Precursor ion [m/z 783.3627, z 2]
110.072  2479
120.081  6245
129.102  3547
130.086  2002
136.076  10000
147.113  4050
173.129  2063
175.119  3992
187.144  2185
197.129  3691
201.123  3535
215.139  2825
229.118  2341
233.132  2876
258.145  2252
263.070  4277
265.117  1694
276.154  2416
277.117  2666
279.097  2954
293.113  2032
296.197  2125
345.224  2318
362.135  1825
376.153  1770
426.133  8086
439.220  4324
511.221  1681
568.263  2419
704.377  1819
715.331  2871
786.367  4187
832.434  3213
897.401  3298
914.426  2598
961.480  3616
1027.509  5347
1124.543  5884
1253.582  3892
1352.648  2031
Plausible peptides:
- YDM(+15.99)ILQAFEYEK | firm, 99%
Bonds covered: 10 of 11
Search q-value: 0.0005
Precursor neutral mass: 1564.711 Da
Order taken from the database: Y1-D2
Peak annotations: 120.081 [imm. F], 129.102 [y1-H2O], 130.086 [y1-NH3], 136.076 [imm. Y], 147.113 [y1], 258.145 [y2-H2O], 263.070 [int DM(+15.99)], 265.117 [int EY-CO], 276.154 [y2], 277.117 [int FE], 279.097 [b2], 293.113 [int EY], 362.135 [b3-CH4SO], 376.153 [int DM(+15.99)I], 426.133 [b3], 439.220 [y3], 511.221 [int AFEY], 568.263 [y4], 715.331 [y5], 786.367 [y6], 897.401 [y7-NH3], 914.426 [y7], 1027.509 [y8]

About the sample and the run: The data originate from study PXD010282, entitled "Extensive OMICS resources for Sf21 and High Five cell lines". The study's record names Spodoptera frugiperda and Trichoplusia ni. Sample conditions: strain: Sf21; material: cells; extract: tryptic peptides, high pH reversed-phase prefractionated; method: MaxQuant Andromeda peak list, HCD FTMS. Digested with trypsin. Charge deconvolution was applied to those fragments whose charge was readable.